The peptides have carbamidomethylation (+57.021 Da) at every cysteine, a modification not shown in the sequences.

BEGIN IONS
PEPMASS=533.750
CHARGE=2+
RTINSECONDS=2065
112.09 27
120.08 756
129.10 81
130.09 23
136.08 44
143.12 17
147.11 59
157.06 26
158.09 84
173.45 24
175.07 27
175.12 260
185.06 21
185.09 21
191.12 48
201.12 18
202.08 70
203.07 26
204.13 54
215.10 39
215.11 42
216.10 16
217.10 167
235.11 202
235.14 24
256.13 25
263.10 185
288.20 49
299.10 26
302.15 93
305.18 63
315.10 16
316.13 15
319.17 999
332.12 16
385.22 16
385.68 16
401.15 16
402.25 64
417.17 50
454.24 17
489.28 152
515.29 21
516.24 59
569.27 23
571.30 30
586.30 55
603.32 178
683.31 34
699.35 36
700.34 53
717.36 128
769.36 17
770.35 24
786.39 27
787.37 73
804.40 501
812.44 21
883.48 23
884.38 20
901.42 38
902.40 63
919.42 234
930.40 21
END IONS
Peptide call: FDSNNSNIR
Estimated probability: 0.99
Mods: none
Intensity explained: 59%
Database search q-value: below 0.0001
Protein's organism: Fusobacterium nucleatum
Observed mass: 1065.485 Da
Order not shown by the fragments: none
Annotation: y1 +R at 175.12, y2 +I at 288.20, y3 +N at 402.25, y4 +S at 489.28, y5 +N at 603.32, y6 +N at 717.36, y7 +S at 804.40, y8 +D at 919.42, b2 +FD at 263.10, y1-NH3 at 158.09, y3-NH3 at 385.22, y5-NH3 at 586.30, y6-H2O at 699.35, y6-NH3 at 700.34, y7-H2O at 786.39, y7-NH3 at 787.37, y8-H2O at 901.42, y8-NH3 at 902.40, b3-H2O at 332.12, a2 at 235.11, int(DS-CO) at 175.07, int(DS-H2O) at 185.06, int(SN) at 202.08, int(DS) at 203.07, int(SNN) at 316.13, R-NH3 immonium at 112.09, F immonium at 120.08

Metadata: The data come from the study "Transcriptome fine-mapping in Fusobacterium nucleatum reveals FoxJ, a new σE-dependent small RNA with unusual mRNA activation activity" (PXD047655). Taxonomy: Fusobacterium nucleatum subsp. nucleatum ATCC 23726. Experimental condition: strain: ATCC 23726; material: cells; genome: NZ_CP028109.1. The protein sample was treated with trypsin for digestion. Setup: Orbitrap Fusion, HCD.